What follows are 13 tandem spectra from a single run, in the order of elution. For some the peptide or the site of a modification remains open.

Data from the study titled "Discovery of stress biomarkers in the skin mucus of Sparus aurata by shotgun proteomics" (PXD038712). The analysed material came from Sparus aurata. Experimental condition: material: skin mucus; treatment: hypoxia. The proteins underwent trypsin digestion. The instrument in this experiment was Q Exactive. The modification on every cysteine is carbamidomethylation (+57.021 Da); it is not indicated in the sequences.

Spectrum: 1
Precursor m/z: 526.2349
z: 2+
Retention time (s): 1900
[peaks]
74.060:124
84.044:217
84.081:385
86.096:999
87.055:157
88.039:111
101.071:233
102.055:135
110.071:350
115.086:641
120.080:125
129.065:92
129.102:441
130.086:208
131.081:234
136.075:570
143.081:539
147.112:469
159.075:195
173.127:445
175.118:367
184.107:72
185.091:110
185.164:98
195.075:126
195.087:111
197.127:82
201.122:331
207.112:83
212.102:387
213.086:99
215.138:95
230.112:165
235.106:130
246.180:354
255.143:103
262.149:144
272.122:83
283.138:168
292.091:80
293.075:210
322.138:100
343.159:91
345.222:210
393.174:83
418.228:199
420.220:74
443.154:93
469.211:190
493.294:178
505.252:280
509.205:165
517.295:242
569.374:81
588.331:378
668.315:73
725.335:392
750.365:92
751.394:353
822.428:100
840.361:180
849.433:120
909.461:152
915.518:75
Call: NPDGYCGLR (confidence 99%)
Formula: C43H66N14O15S
Annotated peaks: Imm-L/I = 86.096; a1 = 87.055; Imm-D = 88.039; Imm-Y = 136.075; y1 = 175.118; a2 = 184.107; b2-NH3 = 195.075; b2 = 212.102; y3 = 345.222; y8²⁺ = 469.211; y4 = 505.252; y5 = 668.315; y6 = 725.335; y7 = 840.361

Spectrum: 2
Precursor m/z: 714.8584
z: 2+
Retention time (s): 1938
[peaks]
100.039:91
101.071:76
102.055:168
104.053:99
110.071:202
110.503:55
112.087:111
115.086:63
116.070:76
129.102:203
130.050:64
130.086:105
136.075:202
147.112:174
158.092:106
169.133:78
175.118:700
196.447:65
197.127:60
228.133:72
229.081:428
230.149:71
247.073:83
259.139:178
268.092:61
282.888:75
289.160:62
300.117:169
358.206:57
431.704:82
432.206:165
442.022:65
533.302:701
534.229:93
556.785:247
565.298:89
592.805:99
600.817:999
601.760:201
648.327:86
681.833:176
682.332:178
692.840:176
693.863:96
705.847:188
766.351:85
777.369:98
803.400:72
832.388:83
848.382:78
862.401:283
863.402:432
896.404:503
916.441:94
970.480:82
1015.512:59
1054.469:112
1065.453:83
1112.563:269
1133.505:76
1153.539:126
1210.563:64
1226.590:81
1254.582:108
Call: (+42.01)-GEAPVREDGTVTR (confidence 99%)
Formula: C58H97N19O23
Annotated peaks: b1 = 100.039; Imm-E = 102.055; Imm-R-NH3 = 112.087; y1-NH3 = 158.092; internal PV-CO = 169.133; y1 = 175.118; internal PV = 197.127; b2 = 229.081; y2-NH3 = 259.139; b3 = 300.117; y3-NH3 = 358.206; y5 = 533.302; y10-NH3²⁺ = 556.785; y10²⁺ = 565.298; y11²⁺ = 600.817; y6 = 648.327; p-H2O²⁺ = 705.847; y7 = 777.369; b8 = 896.404; y8-NH3 = 916.441; y9-NH3 = 1015.512; b10 = 1054.469; y10-NH3 = 1112.563; b11 = 1153.539; a12 = 1226.590; b12 = 1254.582

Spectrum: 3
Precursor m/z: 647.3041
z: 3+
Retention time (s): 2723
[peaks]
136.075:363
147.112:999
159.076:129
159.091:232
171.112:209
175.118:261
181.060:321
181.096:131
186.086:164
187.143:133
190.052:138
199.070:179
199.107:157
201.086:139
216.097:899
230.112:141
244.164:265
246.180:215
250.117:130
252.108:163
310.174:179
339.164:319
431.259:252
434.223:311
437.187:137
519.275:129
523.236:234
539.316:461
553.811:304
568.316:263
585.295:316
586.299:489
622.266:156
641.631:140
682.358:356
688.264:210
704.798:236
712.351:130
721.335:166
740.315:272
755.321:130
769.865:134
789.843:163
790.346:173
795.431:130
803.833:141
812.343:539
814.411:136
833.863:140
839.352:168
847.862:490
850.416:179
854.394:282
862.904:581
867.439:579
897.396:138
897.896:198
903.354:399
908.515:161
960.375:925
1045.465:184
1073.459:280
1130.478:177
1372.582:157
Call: SQWDRDDGLGQNHNAVK (confidence 99%)
Formula: C80H122N28O29
Annotated peaks: y1 = 147.112; Imm-W = 159.091; internal GL = 171.112; internal GQ = 186.086; b2-NH3 = 199.070; b2 = 216.097; y2 = 246.180; internal NH = 252.108; y4 = 431.259; y8²⁺ = 434.223; internal GQNH = 437.187; y10²⁺ = 519.275; y5 = 568.316; p-NH3³⁺ = 641.631; y6 = 682.358; y13²⁺ = 712.351; b13²⁺ = 755.321; y14²⁺ = 769.865; b14-NH3²⁺ = 803.833; b14²⁺ = 812.343; b15-NH3²⁺ = 839.352; b15²⁺ = 847.862; y8-NH3 = 850.416; y15-NH3²⁺ = 854.394; y15²⁺ = 862.904; y8 = 867.439; b16²⁺ = 897.396; b16²⁺+i = 897.896; b7 = 903.354; b8 = 960.375; a9 = 1045.465; b9 = 1073.459; b10 = 1130.478; b12 = 1372.582

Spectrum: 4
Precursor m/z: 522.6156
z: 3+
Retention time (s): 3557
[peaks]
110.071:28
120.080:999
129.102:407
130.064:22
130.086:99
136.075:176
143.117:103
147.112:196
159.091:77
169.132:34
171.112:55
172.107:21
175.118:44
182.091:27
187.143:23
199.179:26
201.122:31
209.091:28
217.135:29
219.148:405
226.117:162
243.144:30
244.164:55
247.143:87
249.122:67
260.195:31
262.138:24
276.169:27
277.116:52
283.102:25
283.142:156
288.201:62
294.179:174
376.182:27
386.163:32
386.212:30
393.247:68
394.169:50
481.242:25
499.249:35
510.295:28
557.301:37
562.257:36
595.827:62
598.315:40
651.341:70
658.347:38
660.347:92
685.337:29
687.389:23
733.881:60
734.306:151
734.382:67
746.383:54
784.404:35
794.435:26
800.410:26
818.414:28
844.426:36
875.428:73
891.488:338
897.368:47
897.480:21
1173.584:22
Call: VFEGNKPSNSIVFK (confidence 99%)
Formula: C72H112N18O21
Annotated peaks: Imm-F = 120.080; y1-H2O = 129.102; y1-NH3 = 130.086; y1 = 147.112; internal SI = 201.122; a2 = 219.148; internal NK = 243.144; b2 = 247.143; internal FE-CO = 249.122; y2-H2O = 276.169; internal FE = 277.116; y2 = 294.179; b3 = 376.182; internal PSNS = 386.163; y3 = 393.247; internal PSNSI = 499.249; y9²⁺ = 510.295; y11²⁺ = 595.827; internal PSNSIV = 598.315; y12-H2O²⁺ = 651.341; y12²⁺ = 660.347; y13²⁺ = 733.881; y13²⁺+i = 734.382; y7 = 794.435; y8 = 891.488; b11 = 1173.584

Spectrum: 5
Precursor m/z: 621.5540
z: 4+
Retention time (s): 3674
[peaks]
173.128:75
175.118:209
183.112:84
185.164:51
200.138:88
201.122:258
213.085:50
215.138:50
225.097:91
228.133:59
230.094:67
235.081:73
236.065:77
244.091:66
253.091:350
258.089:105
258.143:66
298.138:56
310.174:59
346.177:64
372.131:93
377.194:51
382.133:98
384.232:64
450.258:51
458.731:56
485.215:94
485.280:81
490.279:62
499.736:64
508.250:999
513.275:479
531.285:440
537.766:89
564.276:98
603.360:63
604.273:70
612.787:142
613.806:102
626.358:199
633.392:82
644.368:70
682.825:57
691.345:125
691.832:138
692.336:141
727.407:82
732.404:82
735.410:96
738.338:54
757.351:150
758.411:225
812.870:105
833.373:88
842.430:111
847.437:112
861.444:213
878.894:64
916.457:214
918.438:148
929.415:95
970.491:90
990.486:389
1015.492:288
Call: RINELTDQMEEEHRIANEQK (confidence 90%)
Formula: C101H167N33O38S
Annotated peaks: y2-NH3 = 258.143; b3 = 384.232; a4 = 485.280; b4 = 513.275; b5 = 626.358; y11-H2O²⁺ = 682.825; y11²⁺ = 691.832; y11²⁺+i = 692.336; b6 = 727.407; y12²⁺ = 757.351; y13-NH3²⁺ = 812.870; b7 = 842.430; y14²⁺ = 878.894; y15²⁺ = 929.415; b8 = 970.491
Probable co-eluting peptide: DLPCNLPTTGR [z=2] - y1 = 175.118; y5 = 531.285; y6 = 644.368; y7 = 758.411; y8 = 918.438; y9 = 1015.492

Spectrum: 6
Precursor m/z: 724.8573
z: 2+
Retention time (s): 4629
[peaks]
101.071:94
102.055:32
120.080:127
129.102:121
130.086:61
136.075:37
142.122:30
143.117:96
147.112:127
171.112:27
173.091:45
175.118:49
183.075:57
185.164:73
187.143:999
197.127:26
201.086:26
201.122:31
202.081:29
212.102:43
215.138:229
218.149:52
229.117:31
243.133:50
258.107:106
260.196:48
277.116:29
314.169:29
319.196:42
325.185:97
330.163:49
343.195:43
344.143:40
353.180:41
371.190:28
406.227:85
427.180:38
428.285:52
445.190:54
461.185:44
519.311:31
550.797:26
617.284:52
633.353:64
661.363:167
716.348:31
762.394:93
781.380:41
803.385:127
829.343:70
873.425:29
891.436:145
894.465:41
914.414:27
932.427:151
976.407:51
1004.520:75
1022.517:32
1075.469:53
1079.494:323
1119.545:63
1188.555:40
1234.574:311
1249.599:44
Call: TIDDLEENLSTAK (confidence 99%)
Formula: C60H101N15O26
Annotated peaks: Imm-E = 102.055; y1-H2O = 129.102; y1-NH3 = 130.086; y1 = 147.112; internal TA = 173.091; a2 = 187.143; b2-H2O = 197.127; y2-NH3 = 201.122; b2 = 215.138; y2 = 218.149; internal ID = 229.117; internal LE = 243.133; y3 = 319.196; b3 = 330.163; internal IDD = 344.143; y4 = 406.227; b4-H2O = 427.180; b4 = 445.190; y5 = 519.311; y6 = 633.353; p-NH3²⁺ = 716.348; y7 = 762.394; y8-H2O = 873.425; y8 = 891.436; y9 = 1004.520; y10 = 1119.545; y11 = 1234.574

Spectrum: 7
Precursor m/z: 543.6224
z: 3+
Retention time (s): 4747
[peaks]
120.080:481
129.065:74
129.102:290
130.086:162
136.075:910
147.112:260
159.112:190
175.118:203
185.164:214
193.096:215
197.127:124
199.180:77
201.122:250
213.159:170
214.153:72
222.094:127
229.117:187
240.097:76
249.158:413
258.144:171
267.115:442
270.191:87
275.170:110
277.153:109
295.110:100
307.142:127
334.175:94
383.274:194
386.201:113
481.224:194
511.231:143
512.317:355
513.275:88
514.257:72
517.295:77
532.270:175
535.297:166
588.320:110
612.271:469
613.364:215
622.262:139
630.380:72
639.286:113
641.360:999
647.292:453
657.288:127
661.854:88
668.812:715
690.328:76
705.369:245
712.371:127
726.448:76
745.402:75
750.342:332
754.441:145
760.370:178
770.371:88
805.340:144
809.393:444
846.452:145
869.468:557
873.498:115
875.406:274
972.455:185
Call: RILEELDLDEQQK (confidence 99%)
Formula: C69H117N19O26
Annotated peaks: y1-H2O = 129.102; y1-NH3 = 130.086; y1 = 147.112; y2-NH3 = 258.144; b2 = 270.191; y2 = 275.170; b3 = 383.274; y3-NH3 = 386.201; b4 = 512.317; y4-H2O = 514.257; y4 = 532.270; a5 = 613.364; b5 = 641.360; y5 = 647.292; a6 = 726.448; b6 = 754.441; b7 = 869.468; y7 = 875.406

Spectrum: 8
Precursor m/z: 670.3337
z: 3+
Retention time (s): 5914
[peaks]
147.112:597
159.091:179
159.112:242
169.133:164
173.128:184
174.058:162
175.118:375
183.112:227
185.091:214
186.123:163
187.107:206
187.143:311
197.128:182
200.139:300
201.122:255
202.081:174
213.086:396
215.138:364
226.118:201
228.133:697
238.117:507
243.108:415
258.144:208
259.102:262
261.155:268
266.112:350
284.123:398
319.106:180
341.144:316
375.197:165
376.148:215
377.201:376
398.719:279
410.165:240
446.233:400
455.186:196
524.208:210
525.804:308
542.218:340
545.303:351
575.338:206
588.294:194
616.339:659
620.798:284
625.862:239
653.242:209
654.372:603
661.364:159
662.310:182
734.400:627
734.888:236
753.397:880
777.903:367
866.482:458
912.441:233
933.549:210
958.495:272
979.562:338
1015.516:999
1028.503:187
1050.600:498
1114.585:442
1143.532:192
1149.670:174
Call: (-17.03)-QTAGNSCGTVALLHAVANNK (confidence 99%)
Formula: C83H137N27O29S
Annotated peaks: y1 = 147.112; internal TV-CO = 173.128; internal TV-H2O = 183.112; a2 = 185.091; internal TV = 201.122; internal NS = 202.081; b2 = 213.086; internal AGN = 243.108; internal GTV = 258.144; internal GNS = 259.102; y2 = 261.155; b3-H2O = 266.112; b3 = 284.123; internal CGT = 319.106; b4 = 341.144; y3 = 375.197; y7²⁺ = 377.201; y4 = 446.233; b5 = 455.186; b6-H2O = 524.208; y10²⁺ = 525.804; b6 = 542.218; y5 = 545.303; y11²⁺ = 575.338; y6 = 616.339; y12²⁺ = 625.862; y13²⁺ = 654.372; y7 = 753.397; y15²⁺ = 777.903; y8 = 866.482; y9 = 979.562; y10 = 1050.600; y11 = 1149.670

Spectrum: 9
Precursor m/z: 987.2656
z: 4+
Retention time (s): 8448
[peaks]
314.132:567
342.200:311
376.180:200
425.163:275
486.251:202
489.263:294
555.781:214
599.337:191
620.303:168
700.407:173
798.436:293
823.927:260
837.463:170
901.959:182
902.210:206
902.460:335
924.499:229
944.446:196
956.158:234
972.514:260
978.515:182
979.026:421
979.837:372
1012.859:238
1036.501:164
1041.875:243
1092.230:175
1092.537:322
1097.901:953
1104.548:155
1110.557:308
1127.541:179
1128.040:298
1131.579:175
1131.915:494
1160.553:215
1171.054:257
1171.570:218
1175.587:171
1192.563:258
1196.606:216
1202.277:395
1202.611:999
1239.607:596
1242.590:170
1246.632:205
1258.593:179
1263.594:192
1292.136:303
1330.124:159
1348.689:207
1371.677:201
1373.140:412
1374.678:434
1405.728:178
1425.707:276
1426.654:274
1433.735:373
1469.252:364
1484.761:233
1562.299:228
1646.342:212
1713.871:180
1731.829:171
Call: LVEPDTPASVAGLLAGDRLVFVNGESVEGESHQQVVAR (confidence 90%)
Formula: C171H277N49O58
Annotated peaks: internal PDT = 314.132; b3 = 342.200; y10²⁺ = 555.781; y11²⁺ = 620.303; y6 = 700.407; y7 = 837.463; y35⁴⁺ = 901.959; y35⁴⁺+i = 902.210; y35⁴⁺+2i = 902.460; y8 = 924.499; y27³⁺ = 956.158; b20-H2O²⁺ = 979.026; y28³⁺ = 979.837; y29³⁺ = 1012.859; y9-NH3 = 1036.501; y30³⁺ = 1041.875; y20²⁺ = 1092.537; y32³⁺ = 1097.901; y10 = 1110.557; y33³⁺ = 1131.579; y33³⁺+i = 1131.915; y35³⁺ = 1202.277; y35³⁺+i = 1202.611; y11 = 1239.607; y24²⁺ = 1292.136; y25²⁺ = 1348.689; y13 = 1425.707; y27²⁺ = 1433.735; y28²⁺ = 1469.252; y30²⁺ = 1562.299; y32²⁺ = 1646.342

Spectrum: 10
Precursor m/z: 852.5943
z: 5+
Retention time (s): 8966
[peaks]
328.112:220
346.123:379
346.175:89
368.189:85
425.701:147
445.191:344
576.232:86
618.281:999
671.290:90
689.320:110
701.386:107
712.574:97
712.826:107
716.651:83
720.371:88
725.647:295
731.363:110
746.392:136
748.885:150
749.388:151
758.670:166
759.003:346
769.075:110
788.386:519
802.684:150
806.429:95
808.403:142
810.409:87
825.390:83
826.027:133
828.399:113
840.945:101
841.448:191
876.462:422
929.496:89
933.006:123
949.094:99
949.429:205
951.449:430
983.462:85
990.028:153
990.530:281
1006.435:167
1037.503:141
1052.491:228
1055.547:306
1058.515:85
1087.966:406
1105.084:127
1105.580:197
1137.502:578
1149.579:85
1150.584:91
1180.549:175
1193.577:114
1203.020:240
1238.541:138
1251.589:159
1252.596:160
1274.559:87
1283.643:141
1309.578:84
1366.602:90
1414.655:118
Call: RCPHALDFSTSNELHMDYVMAAANLYAQTYGLPGSSDR (confidence 90%)
Formula: C183H276N52O60S3
Annotated peaks: b6²⁺ = 368.189; b7²⁺ = 425.701; y6 = 618.281; b17³⁺ = 671.290; b18³⁺ = 725.647; y7 = 731.363; b19³⁺ = 758.670; b19³⁺+i = 759.003; y8 = 788.386; b21³⁺ = 826.027; b25³⁺ = 949.094; b25³⁺+i = 949.429; y9 = 951.449; b17²⁺ = 1006.435; y10 = 1052.491; b18²⁺ = 1087.966; b19²⁺ = 1137.502; y11 = 1180.549; b20²⁺ = 1203.020; b21²⁺ = 1238.541; y12 = 1251.589; y12+i = 1252.596; b23²⁺ = 1309.578; b24²⁺ = 1366.602; y13 = 1414.655

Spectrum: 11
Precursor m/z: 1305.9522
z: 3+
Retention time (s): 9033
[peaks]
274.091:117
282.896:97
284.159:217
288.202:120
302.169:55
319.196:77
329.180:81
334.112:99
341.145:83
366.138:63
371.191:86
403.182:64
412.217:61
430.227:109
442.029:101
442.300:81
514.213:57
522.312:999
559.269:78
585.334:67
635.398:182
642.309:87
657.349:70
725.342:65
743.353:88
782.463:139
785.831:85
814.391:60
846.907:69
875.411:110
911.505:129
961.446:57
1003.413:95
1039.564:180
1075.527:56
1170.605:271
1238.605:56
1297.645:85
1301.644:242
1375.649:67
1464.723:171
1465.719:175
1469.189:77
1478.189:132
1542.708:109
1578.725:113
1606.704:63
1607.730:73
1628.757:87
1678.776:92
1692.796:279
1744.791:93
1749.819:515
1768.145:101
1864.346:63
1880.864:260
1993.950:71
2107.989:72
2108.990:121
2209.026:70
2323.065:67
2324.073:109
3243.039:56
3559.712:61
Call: STLQNTTTEGMQTTLNTNLMGPMYM(+15.99)TQEFLPHLR (confidence 40%); alternatively STLQNTTTEGMQTTLNTNLMGPM(+15.99)YMTQEFLPHLR (confidence 30%); alternatively STLQNTTTEGMQTTLNTNLM(+15.99)GPMYMTQEFLPHLR (confidence 10%); alternatively STLQNTTTEGM(+15.99)QTTLNTNLMGPMYMTQEFLPHLR (confidence 5%)
The site of the modification is ambiguous.
Annotated peaks for the first candidate: b3-H2O = 284.159; y2 = 288.202; b3 = 302.169; internal TLN = 329.180; b4-H2O = 412.217; b4 = 430.227; y4 = 522.312; y5 = 635.398; y6 = 782.463; y7 = 911.505; y8 = 1039.564

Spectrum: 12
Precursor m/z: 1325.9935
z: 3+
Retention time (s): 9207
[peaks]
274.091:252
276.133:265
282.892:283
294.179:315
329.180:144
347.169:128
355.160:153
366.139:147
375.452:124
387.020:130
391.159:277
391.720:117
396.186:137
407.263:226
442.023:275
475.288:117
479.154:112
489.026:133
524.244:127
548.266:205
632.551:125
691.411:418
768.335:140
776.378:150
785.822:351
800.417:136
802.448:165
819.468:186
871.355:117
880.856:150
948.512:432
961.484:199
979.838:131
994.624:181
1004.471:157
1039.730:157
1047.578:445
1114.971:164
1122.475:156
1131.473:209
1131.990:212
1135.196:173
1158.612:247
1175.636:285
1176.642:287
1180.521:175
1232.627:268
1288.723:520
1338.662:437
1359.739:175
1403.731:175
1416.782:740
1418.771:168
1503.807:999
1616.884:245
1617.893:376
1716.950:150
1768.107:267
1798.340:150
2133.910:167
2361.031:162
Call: SSSYGDDFNSLNERLNDAFQVLSGALQVEQGNLLFK (confidence 90%)
Formula: C174H267N47O60
Annotated peaks: internal FQ = 276.133; y2 = 294.179; internal LSGA = 329.180; internal AFQ = 347.169; y3 = 407.263; y6 = 691.411; y7-NH3 = 802.448; y7 = 819.468; y8 = 948.512; y9 = 1047.578; b20-NH3²⁺ = 1122.475; y10-NH3 = 1158.612; y10 = 1175.636; y10+i = 1176.642; b21²⁺ = 1180.521; y11 = 1288.723; y13 = 1416.782; y14 = 1503.807; y15 = 1616.884; y15+i = 1617.893

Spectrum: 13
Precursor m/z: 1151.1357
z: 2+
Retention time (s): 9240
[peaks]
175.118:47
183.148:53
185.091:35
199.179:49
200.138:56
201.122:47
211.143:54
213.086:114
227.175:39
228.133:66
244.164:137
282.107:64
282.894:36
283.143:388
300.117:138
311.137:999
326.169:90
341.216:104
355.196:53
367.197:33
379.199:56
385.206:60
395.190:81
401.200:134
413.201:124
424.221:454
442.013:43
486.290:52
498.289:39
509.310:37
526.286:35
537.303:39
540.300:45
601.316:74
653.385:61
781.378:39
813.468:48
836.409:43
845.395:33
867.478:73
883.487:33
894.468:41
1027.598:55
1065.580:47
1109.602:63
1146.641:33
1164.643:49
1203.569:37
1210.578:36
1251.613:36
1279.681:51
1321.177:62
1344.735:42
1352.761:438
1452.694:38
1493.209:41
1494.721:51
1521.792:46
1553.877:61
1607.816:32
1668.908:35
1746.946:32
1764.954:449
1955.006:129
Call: YFILPDSLPLDTLLVDIEPK (confidence 99%)
Formula: C110H173N21O32
Annotated peaks: internal LP-CO = 183.148; internal PD-CO = 185.091; internal IL-CO = 199.179; internal SL = 201.122; internal LP = 211.143; internal PD = 213.086; internal IL = 227.175; y2 = 244.164; internal PDS-H2O = 282.107; a2 = 283.143; internal PDS = 300.117; b2 = 311.137; internal LPD = 326.169; y3-H2O = 355.196; internal LPDS = 413.201; b3 = 424.221; y4 = 486.290; a4 = 509.310; b4 = 537.303; internal PLDTL = 540.300; y5 = 601.316; internal PLDTLL = 653.385; y7 = 813.468; b7 = 836.409; y9 = 1027.598; y12 = 1352.761; y16-H2O = 1746.946; y16 = 1764.954
Probable co-eluting peptide: NLLVTSALPYVNNVPHLGNIIGCVLSADVFSR [z=3] - y1 = 175.118; b2 = 228.133; b3 = 341.216; y7 = 781.378; y8 = 894.468; y11 = 1210.578; y15 = 1607.816; y18 = 1955.006